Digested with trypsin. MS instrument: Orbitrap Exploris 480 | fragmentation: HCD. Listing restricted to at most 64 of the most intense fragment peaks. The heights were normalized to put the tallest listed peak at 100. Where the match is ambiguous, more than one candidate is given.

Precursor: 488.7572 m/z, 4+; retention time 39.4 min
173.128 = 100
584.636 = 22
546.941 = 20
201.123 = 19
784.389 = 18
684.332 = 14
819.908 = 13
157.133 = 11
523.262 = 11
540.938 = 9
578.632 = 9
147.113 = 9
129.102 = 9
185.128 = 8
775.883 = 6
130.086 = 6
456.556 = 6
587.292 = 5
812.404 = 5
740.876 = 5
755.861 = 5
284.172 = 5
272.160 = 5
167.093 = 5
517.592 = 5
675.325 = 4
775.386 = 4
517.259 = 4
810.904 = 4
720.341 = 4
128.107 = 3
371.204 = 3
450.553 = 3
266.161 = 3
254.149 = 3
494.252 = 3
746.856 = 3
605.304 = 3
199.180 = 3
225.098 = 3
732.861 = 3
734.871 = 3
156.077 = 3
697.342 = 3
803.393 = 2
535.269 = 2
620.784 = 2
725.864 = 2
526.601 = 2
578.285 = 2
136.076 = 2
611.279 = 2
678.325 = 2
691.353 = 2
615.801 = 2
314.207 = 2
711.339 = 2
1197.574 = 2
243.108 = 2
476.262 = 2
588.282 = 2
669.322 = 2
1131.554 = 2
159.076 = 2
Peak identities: 147.113 = y1 +K, 284.172 = y2 +H, 371.204 = y3 +S, 587.292 = y10^2, 684.332 = y11^2 +H[+57.0215], 456.556 = y11^3, 740.876 = y12^2 +L, 494.252 = y12^3, 784.389 = y13^2 +S, 523.262 = y13^3, 819.908 = y14^2 +A, 546.941 = y14^3, 584.636 = y15^3 +L, 201.123 = b2 +SL, 314.207 = b3 +L, 129.102 = y1-H2O, 130.086 = y1-NH3, 266.161 = y2-H2O, 578.285 = y10-H2O^2, 675.325 = y11-H2O^2, 775.386 = y13-H2O^2, 775.883 = y13-NH3^2, 810.904 = y14-H2O^2, 173.128 = a2, 157.133 = internal-LA-CO, 159.076 = internal-AS, 185.128 = internal-LA, 225.098 = internal-HS, 254.149 = internal-LAS-H2O, 272.160 = internal-LAS, 136.076 = imm. Y
Best candidate: SLLASLH[+57.0215]TSRSAYHSHK - 40% / SLLASLHTSRSAYH[+57.0215]SHK - 30%
Too few site-determining ions to place the modification firmly.
Observed mass: 1951.000 Da